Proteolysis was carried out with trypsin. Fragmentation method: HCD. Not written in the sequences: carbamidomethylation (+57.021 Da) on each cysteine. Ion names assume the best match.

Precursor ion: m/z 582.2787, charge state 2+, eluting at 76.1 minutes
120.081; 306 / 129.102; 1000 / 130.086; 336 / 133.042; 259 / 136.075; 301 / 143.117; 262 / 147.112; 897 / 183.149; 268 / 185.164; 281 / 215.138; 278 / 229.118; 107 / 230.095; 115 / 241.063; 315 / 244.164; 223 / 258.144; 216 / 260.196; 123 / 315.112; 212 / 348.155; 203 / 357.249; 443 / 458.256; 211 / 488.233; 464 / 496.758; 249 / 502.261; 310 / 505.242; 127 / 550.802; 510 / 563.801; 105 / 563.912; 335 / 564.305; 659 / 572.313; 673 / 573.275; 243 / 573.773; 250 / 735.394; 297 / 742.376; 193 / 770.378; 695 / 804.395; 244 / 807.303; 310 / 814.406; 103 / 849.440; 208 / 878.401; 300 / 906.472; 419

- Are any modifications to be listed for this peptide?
  No modifications to list.

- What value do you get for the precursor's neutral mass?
  Subtract 1.00728 from the m/z and multiply the result by 2: 1162.543 Da.

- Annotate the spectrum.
    147.112 y1 +K
  260.196 y2 +L
  357.249 y3 +P
  735.394 y6 +YTN
  849.440 y7 +N
  906.472 y8 +G
  502.261 y9^2+ +P
  315.112 b3 +CPG
  807.303 b7
  129.102 y1-H2O
  130.086 y1-NH3
  133.042 a1
  230.095 a2
  573.275 precursor-H2O^2+
  573.773 precursor-NH3^2+
  136.075 Imm-Y

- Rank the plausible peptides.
  CPGNYTNPLK
How sure: almost certain, 99%
Other candidates: none

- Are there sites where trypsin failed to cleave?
  No.

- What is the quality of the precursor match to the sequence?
  The m/z calculates to 582.2793, so the error is -1.1 ppm.

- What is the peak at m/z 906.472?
  For m/z 906.472, the assignment is y8: the last 8 residues (GNYTNPLK), charge 1+.

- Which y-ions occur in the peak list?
  y1, y2, y3, y6, y7, y8 and y9.